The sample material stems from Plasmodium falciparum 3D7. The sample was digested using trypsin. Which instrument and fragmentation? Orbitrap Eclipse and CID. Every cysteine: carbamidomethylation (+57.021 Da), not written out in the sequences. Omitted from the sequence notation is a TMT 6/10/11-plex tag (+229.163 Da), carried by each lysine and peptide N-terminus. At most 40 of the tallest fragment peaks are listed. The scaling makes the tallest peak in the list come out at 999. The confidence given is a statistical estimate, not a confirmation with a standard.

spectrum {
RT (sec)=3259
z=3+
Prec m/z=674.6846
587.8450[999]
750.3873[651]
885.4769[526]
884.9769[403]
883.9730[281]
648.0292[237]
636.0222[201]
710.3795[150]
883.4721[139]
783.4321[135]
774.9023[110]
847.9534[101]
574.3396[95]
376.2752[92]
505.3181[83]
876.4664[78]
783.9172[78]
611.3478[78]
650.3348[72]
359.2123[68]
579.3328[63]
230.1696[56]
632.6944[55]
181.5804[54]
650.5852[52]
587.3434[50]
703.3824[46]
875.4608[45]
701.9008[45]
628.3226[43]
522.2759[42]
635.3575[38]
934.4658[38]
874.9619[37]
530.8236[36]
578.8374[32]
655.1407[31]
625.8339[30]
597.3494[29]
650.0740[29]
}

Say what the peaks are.
376.2752 -> y1 +K, 505.3181 -> y2 +E, 359.2123 -> b1 +E, 522.2759 -> b2 +Y, 635.3575 -> b3 +I, 750.3873 -> b4 +D, 611.3478 -> b6^2 +NK, 574.3396 -> y3-H3PO4, 703.3824 -> y4-H3PO4, 530.8236 -> y5-H3PO4^2, 587.8450 -> y6-H3PO4^2, 628.3226 -> y6-NH3^2, 701.9008 -> y8-H3PO4^2, 783.4321 -> y9-H3PO4^2, 710.3795 -> b8-H3PO4^2, 774.9023 -> b9-H3PO4^2, 230.1696 -> cleaved tag

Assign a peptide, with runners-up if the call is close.
EYIDNKES[Phospho]EK
Reliability: high
Other contenders: none

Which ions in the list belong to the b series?
b1, b2, b3, b4 and b6.

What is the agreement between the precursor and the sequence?
A theoretical m/z of 674.6848 puts the error at -0.4 ppm.